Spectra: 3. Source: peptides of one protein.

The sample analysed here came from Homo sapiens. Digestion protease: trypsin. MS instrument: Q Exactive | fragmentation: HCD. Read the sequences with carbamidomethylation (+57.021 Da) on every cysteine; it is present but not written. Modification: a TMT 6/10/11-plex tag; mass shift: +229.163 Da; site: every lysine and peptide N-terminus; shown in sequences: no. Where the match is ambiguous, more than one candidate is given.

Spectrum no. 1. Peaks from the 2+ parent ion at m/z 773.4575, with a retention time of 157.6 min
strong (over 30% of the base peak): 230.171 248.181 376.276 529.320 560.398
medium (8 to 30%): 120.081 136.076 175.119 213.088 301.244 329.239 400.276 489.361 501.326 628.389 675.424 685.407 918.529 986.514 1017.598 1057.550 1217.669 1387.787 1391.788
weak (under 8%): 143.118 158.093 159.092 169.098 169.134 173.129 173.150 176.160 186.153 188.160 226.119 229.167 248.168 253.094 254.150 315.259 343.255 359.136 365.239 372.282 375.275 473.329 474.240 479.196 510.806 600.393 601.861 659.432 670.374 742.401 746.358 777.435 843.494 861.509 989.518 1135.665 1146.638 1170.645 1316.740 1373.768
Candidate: VAEVGWDALK
P(correct): 99%
Fragment annotation:
ion	m/z
y1+	376.28
y2+	489.36
y3+	560.40
y4+	675.42
y5+	861.51
y6+	918.53
y7+	1017.60
y8+	1146.64
y9+	1217.67
b1+	329.24
b2+	400.28
b3+	529.32
b4+	628.39
b5+	685.41
b7+	986.51
b8+	1057.55
b9+	1170.65
y5-H2O+	843.49
a1+	301.24
a2+	372.28
a3+	501.33
a4+	600.39
internal GWD	359.14
Imm-W	159.09
cleaved tag	230.17

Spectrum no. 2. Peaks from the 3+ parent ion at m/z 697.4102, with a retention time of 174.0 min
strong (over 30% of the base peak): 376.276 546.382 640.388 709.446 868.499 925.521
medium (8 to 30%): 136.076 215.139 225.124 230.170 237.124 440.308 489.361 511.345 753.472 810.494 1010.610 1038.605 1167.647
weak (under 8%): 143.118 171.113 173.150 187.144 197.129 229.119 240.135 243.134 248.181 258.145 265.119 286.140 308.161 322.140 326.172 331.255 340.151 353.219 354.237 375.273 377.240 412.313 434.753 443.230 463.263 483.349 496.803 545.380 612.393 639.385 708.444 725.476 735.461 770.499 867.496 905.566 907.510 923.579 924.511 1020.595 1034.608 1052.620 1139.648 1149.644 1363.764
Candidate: PLAEIDGIELTYGIK
P(correct): 99%
Fragment annotation:
ion	m/z
y1+	376.28
y2+	489.36
y3+	546.38
y4+	709.45
y5+	810.49
y6+	923.58
y7+	1052.62
b2+	440.31
b3+	511.35
b4+	640.39
b5+	753.47
b6+	868.50
b7+	925.52
b8+	1038.61
b9+	1167.65
y6-H2O+	905.57
y7-H2O+	1034.61
b5-H2O+	735.46
b7-H2O+	907.51
b8-H2O+	1020.60
b9-H2O+	1149.64
b11-H2O+	1363.76
a2+	412.31
a3+	483.35
a4+	612.39
a5+	725.48
a8+	1010.61
a9+	1139.65
internal GI-CO	143.12
internal GI	171.11
internal LT-CO	187.14
internal LT-H2O	197.13
internal LT	215.14
internal EI-H2O	225.12
internal ID	229.12
internal TY-CO	237.12
internal EI	243.13
internal TY	265.12
internal IDG	286.14
internal TYG	322.14
Imm-Y	136.08
cleaved tag	230.17

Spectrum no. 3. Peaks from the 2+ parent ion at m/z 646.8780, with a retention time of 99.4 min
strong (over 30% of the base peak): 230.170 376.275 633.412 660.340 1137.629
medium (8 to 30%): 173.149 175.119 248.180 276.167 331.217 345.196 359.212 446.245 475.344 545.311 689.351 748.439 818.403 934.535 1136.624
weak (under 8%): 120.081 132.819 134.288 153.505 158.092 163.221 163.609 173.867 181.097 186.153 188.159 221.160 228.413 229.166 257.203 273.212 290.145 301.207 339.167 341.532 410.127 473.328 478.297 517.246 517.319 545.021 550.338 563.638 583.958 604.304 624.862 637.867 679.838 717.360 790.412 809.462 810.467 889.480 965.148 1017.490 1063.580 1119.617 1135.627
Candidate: ESVDGTVK
P(correct): 99%
Fragment annotation:
ion	m/z
y1+	376.28
y2+	475.34
y4+	633.41
y5+	748.44
y7+	934.54
b1+	359.21
b2+	446.25
b3+	545.31
b4+	660.34
b5+	717.36
b6+	818.40
a1+	331.22
a3+	517.32
a6+	790.41
precursor-H2O++	637.87
cleaved tag	230.17

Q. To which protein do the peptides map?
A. Tenascin (TNC, P24821).